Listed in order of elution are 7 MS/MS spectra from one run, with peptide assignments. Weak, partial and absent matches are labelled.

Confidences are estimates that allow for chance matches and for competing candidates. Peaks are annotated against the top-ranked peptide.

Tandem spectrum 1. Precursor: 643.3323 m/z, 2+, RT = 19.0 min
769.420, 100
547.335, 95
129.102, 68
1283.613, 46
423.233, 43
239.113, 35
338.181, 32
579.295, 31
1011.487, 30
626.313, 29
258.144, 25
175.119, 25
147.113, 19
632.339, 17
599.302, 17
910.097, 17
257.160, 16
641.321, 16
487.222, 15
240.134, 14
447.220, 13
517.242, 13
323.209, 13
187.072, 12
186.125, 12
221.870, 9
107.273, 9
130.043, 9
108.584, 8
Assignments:
mz,ion
147.113,y1
447.220,y4
769.420,y7
579.295,y11++
186.125,b2
257.160,b3
517.242,b5
1011.487,b10
129.102,y1-H2O
258.144,y2-NH3
240.134,b3-NH3
323.209,internal-PPK
ID: KGAMEPPKGN[Deamidated]QK
Certainty: 85%
Runners-up: KGAMEPPKGNQ[Deamidated]K 5%
Same sequence; the site is what is uncertain.
Elemental formula: C54H92N16O18S | Monoisotopic mass: 1284.6496 Da | From protein: Myomesin-1 (Myom1, Q62234) | Residues: 1654-1665

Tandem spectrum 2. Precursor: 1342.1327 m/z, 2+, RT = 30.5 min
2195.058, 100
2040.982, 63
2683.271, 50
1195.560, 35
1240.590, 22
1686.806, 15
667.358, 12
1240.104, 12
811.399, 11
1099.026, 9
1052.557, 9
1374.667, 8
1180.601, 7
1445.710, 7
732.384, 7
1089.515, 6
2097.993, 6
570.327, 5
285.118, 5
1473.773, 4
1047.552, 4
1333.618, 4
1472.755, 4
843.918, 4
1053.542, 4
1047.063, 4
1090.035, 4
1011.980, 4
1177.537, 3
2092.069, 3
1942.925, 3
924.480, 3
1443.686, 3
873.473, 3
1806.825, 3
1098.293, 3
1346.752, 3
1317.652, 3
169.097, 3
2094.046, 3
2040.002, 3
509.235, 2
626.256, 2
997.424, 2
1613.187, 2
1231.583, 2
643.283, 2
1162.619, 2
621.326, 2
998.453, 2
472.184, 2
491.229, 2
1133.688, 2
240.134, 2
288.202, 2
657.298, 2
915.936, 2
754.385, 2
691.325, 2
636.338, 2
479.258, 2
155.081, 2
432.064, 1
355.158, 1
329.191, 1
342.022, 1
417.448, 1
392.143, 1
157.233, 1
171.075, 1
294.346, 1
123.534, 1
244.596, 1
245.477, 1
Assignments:
mz,ion
329.191,y3
667.358,y7
754.385,y8
811.399,y9
924.480,y10
1052.557,y12
1180.601,y13
1317.652,y14
1374.667,y15
1445.710,y16
1686.806,y19
843.918,y19++
915.936,y21++
2040.982,y23
2097.993,y24
2195.058,y25
1240.104,y28++
643.283,b7
997.424,b11
1162.619,y13-H2O
1011.980,y23-H2O++
1089.515,y25-NH3++
1231.583,y28-NH3++
472.184,b5-NH3
626.256,b7-NH3
1333.618,precursor-NH3++
155.081,internal-PG
169.097,internal-PA
171.075,internal-P[Oxidation]G
285.118,internal-P[Oxidation]GN
355.158,internal-PP[Oxidation]GS
509.235,internal-PGPP[Oxidation]GS
ID: GFP[Oxidation]GNPGPP[Oxidation]GSP[Oxidation]GAAGHQGAIGSP[Oxidation]GPAGPR
Certainty: 65%
Runners-up: GFP[Oxidation]GNPGP[Oxidation]PGSP[Oxidation]GAAGHQGAIGSP[Oxidation]GPAGPR 5%
Same sequence; the site is what is uncertain.

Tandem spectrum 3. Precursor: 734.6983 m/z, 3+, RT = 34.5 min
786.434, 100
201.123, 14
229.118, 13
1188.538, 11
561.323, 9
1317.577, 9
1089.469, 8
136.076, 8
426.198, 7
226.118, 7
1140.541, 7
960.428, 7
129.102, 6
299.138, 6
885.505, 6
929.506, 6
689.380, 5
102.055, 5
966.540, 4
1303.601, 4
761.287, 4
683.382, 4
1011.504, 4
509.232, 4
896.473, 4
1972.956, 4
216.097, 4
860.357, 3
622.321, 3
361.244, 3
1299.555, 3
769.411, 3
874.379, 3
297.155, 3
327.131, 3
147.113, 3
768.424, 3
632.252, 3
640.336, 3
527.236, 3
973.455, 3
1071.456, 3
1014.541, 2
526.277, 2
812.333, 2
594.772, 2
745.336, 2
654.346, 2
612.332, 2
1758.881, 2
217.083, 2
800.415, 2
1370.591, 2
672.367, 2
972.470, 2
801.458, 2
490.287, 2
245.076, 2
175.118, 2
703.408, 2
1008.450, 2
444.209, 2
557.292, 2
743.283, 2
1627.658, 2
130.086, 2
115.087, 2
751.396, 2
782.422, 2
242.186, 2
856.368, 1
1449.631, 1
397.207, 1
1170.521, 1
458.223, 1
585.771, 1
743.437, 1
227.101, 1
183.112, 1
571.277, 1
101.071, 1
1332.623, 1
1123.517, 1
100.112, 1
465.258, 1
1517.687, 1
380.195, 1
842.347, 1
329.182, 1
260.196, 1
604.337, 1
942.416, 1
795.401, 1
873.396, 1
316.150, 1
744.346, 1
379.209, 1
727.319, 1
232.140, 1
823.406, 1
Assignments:
mz,ion
147.113,y1
260.196,y2
361.244,y3
490.287,y4
561.323,y5
689.380,y6
786.434,y7
885.505,y8
1014.541,y9
1517.687,y14
823.406,y15++
1758.881,y16
229.118,b2
316.150,b3
444.209,b4
557.292,b5
800.415,b7
972.470,b9
1188.538,b11
594.772,b11++
1317.577,b12
129.102,y1-H2O
130.086,y1-NH3
242.186,y2-H2O
768.424,y7-H2O
769.411,y7-NH3
426.198,b4-H2O
1170.521,b11-H2O
585.771,b11-H2O++
1299.555,b12-H2O
201.123,a2
216.097,internal-SQ
217.083,internal-ES
226.118,internal-PQ
245.076,internal-N[Deamidated]E
297.155,internal-PQA
329.182,internal-SQL
458.223,internal-ESQL
101.071,immonium Q
102.055,immonium E
ID: VESQLKDGDTN[Deamidated]EVPQAETLK
Certainty: 95%
Elemental formula: C92H152N24O38 | Monoisotopic mass: 2201.0699 Da | From protein: Titin (Ttn, A2ASS6) | Residues: 4204-4223

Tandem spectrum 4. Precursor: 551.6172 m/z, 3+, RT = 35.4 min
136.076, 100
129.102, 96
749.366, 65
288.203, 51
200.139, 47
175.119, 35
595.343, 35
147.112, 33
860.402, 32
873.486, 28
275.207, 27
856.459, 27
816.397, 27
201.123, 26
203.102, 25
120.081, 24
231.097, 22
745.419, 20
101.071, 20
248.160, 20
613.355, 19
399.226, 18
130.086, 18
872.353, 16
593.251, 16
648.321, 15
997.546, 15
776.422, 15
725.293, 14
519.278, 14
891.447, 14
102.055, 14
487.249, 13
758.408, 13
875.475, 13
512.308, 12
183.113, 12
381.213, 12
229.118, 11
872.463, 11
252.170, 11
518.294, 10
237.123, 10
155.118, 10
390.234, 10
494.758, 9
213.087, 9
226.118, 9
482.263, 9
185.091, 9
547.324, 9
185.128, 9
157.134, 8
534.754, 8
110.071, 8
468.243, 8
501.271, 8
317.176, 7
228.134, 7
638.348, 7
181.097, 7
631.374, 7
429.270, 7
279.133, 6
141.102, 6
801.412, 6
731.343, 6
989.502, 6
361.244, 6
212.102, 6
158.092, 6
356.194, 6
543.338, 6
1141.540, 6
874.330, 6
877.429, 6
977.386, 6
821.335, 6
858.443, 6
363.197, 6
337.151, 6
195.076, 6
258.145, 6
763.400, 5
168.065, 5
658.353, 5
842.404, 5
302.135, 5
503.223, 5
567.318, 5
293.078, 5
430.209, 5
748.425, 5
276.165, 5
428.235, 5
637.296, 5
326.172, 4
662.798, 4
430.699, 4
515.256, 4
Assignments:
mz,ion
147.112,y1
275.207,y2
390.234,y3
519.278,y4
648.321,y5
749.366,y6
877.429,y7
1141.540,y9
399.226,b3
512.308,b4
613.355,b5
776.422,b6
129.102,y1-H2O
130.086,y1-NH3
501.271,y4-H2O
860.402,y7-NH3
430.209,y7-H2O++
430.699,y7-NH3++
252.170,b2-H2O
381.213,b3-H2O
595.343,b5-H2O
758.408,b6-H2O
494.758,b8-NH3++
748.425,a6
101.071,immonium Q
102.055,immonium E
136.076,immonium Y
ID: [Formyl]-IKELTYQTEEDKK
Certainty: 90%
Elemental formula: C72H117N17O27 | Monoisotopic mass: 1651.8305 Da | From protein: Myosin-6 (Myh6, Q02566) | Residues: 1849-1861

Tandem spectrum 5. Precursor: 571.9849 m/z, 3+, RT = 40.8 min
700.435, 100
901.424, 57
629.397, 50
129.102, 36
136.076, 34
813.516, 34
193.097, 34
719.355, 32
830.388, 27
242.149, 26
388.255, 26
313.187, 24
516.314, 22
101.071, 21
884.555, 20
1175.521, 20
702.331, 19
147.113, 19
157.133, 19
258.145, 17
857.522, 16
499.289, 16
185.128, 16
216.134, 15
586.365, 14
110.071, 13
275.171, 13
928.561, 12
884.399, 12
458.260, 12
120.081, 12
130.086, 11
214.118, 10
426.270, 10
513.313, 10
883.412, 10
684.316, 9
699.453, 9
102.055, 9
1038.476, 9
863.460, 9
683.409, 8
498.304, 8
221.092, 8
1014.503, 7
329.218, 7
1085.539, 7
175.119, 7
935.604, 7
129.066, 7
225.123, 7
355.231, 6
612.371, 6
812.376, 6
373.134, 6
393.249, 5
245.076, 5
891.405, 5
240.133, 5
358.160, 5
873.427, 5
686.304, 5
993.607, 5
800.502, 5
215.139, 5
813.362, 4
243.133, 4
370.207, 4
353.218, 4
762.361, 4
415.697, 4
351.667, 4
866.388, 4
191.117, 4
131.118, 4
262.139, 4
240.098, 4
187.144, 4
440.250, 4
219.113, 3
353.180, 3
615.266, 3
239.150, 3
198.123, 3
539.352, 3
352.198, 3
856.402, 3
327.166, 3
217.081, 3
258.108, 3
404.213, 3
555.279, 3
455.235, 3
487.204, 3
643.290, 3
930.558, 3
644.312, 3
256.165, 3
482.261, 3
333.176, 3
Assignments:
mz,ion
147.113,y1
275.171,y2
388.255,y3
516.314,y4
629.397,y5
700.435,y6
813.516,y7
884.555,y8
216.134,b2
329.218,b3
458.260,b4
702.331,b6
351.667,b6++
830.388,b7
415.697,b7++
901.424,b8
1014.503,b9
1085.539,b10
129.102,y1-H2O
130.086,y1-NH3
258.145,y2-NH3
498.304,y4-H2O
499.289,y4-NH3
612.371,y5-NH3
683.409,y6-NH3
198.123,b2-H2O
440.250,b4-H2O
555.279,b5-H2O
684.316,b6-H2O
812.376,b7-H2O
813.362,b7-NH3
883.412,b8-H2O
884.399,b8-NH3
873.427,a8
157.133,internal-AL-CO
185.128,internal-AL
215.139,internal-IE-CO
217.081,internal-ED-CO
225.123,internal-IE-H2O
240.098,internal-EQ-H2O
242.149,internal-LQ
243.133,internal-IE
245.076,internal-ED
256.165,internal-ALA
258.108,internal-EQ
313.187,internal-QAL
355.231,internal-LQL
358.160,internal-IED
370.207,internal-QLQ
373.134,internal-DEQ
426.270,internal-LALQ
487.204,internal-IEDE
101.071,immonium Q
102.055,immonium E
ID: SKIEDEQALALQLQK
Certainty: 99%
Elemental formula: C74H128N20O26 | Monoisotopic mass: 1712.9309 Da | From protein: Myosin-6 (Myh6, Q02566) | Residues: 1094-1108 | Cleavage: one end was not made by the enzyme

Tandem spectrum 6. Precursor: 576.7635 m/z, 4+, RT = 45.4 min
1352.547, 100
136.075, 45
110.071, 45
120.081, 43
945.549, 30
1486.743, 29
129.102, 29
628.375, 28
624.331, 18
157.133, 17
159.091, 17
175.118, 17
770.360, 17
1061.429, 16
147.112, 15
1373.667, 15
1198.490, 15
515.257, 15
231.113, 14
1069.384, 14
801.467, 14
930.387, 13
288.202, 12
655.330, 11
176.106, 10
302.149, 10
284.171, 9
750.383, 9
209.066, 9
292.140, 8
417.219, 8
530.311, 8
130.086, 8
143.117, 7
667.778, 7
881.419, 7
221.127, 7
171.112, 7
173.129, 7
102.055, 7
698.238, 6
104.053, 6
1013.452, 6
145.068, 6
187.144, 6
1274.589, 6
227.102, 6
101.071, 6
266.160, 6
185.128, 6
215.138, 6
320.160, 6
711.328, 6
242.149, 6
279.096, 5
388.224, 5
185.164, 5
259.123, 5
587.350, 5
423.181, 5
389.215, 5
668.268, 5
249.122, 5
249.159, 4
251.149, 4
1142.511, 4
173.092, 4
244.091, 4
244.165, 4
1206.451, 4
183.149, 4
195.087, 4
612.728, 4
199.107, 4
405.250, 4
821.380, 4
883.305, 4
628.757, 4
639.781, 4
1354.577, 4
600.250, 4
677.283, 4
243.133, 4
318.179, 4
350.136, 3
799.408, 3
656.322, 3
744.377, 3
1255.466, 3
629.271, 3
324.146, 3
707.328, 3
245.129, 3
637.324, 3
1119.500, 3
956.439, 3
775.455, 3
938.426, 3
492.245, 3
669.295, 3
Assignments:
mz,ion
147.112,y1
284.171,y2
655.330,y5
770.360,y6
930.387,y7
1061.429,y8
1198.490,y9
1352.547,y11
249.122,b2
320.160,b3
711.328,b6
129.102,y1-H2O
130.086,y1-NH3
266.160,y2-H2O
668.268,y11-NH3++
231.113,b2-H2O
302.149,b3-H2O
821.380,b8-H2O
221.127,a2
143.117,internal-GI-CO
157.133,internal-AI-CO
171.112,internal-GI
173.092,internal-TA
185.128,internal-AI
195.087,internal-GH
242.149,internal-AGI
244.091,internal-DAG
279.096,internal-YD
292.140,internal-PGH
324.146,internal-WH
350.136,internal-YDA
423.181,internal-PGHM
698.238,internal-PGHMC[Carbamidomethyl]N[Deamidated]
101.071,immonium Q
104.053,immonium M
110.071,immonium H
120.081,immonium F
136.075,immonium Y
159.091,immonium W
ID: FTAIYDAGIPGHMC[Carbamidomethyl]N[Deamidated]GQWHK
Certainty: 98%
Elemental formula: C103H146N28O29S2 | Monoisotopic mass: 2303.0252 Da | From protein: Laminin subunit alpha-2 (Lama2, Q60675) | Residues: 3004-3023

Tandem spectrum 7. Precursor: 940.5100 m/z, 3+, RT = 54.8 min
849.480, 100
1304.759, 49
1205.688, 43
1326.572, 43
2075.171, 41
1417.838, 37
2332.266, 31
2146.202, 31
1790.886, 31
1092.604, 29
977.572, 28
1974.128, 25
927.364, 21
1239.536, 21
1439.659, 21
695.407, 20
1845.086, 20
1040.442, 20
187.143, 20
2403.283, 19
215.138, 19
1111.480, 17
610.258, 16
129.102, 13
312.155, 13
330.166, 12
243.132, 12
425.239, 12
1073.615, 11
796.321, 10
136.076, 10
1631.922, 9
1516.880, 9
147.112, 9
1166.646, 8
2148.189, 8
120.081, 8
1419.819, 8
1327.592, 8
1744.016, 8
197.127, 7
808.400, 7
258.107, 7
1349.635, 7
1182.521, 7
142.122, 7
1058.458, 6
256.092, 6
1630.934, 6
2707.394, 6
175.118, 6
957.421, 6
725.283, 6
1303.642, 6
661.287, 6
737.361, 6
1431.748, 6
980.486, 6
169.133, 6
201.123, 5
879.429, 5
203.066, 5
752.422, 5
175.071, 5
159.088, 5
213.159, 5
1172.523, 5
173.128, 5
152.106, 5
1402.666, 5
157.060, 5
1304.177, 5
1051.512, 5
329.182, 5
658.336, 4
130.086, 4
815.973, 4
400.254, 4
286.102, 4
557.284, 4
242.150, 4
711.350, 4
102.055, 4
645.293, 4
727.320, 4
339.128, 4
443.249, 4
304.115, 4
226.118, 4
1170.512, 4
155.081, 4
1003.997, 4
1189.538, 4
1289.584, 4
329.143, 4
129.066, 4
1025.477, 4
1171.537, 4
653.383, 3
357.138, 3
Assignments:
mz,ion
147.112,y1
400.254,y4
695.407,y7
752.422,y8
849.480,y9
425.239,y9++
977.572,y10
1092.604,y11
1205.688,y12
1304.759,y13
1417.838,y14
1516.880,y15
1630.934,y16
815.973,y16++
1744.016,y17
1845.086,y18
1974.128,y19
2075.171,y20
2146.202,y21
1073.615,y21++
2332.266,y23
1166.646,y23++
2403.283,y24
215.138,b2
330.166,b3
1189.538,b12
1402.666,b14
129.102,y1-H2O
130.086,y1-NH3
242.150,y5-H2O++
197.127,b2-H2O
312.155,b3-H2O
727.320,b8-H2O
957.421,b10-H2O
1058.458,b11-H2O
1171.537,b12-H2O
1172.523,b12-NH3
187.143,a2
129.066,internal-AG
155.081,internal-PG
175.071,internal-N[Deamidated]S-CO
203.066,internal-N[Deamidated]S
213.159,internal-VI
258.107,internal-AGE
286.102,internal-TN[Deamidated]S-H2O
304.115,internal-TN[Deamidated]S
329.143,internal-AGEA
329.182,internal-TLN
102.055,immonium E
ID: LTN[Deamidated]SAGEATETLNVIVLDKPGPPTGPVK
Certainty: 99%
Elemental formula: C124H207N31O43 | Monoisotopic mass: 2818.4964 Da | From protein: Titin (Ttn, A2ASS6) | Residues: 24011-24038

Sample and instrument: Sample organism: Mus musculus. Recorded for this sample: material: heart. Proteolytic enzyme: trypsin. The spectra were recorded on Q Exactive.